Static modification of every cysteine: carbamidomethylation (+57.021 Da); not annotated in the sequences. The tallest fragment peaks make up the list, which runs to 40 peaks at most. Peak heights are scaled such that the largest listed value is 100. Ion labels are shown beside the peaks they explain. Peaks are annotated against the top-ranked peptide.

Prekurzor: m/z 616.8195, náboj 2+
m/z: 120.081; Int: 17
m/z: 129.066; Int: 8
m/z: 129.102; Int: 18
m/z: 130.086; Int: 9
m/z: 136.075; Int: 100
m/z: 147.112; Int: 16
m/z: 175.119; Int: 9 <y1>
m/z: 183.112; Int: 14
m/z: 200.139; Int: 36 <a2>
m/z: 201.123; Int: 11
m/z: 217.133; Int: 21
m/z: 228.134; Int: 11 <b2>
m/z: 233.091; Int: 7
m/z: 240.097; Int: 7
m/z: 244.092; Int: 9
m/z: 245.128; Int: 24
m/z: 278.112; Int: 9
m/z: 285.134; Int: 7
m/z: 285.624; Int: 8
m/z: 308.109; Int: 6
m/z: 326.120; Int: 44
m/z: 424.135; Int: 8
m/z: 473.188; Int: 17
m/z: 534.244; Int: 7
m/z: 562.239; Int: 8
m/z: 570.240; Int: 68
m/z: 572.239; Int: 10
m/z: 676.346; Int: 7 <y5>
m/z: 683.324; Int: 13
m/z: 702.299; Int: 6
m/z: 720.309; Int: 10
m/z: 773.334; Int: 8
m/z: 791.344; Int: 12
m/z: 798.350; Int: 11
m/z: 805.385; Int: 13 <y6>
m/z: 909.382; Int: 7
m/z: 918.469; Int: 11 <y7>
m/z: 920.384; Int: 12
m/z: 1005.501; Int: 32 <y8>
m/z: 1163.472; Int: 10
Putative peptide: NLSLEELQMR - almost certain
Mods: none | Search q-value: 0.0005 | Source protein: Serine/threonine-protein kinase 3 (STK3, Q13188) | Protein positions: 442-451 | Measured neutral mass: 1231.624 Da | Order not shown by the fragments: N1-L2, E6-M9

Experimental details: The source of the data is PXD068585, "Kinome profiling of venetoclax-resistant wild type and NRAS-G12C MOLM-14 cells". Sampled organism(s): Homo sapiens. Sample conditions: strain: MOLM-14; material: cells; genotype: NRAS G12C; extract: multiplexed kinase inhibitor bead enrichment. The digest was prepared with trypsin. These are HCD spectra acquired on Q Exactive HF.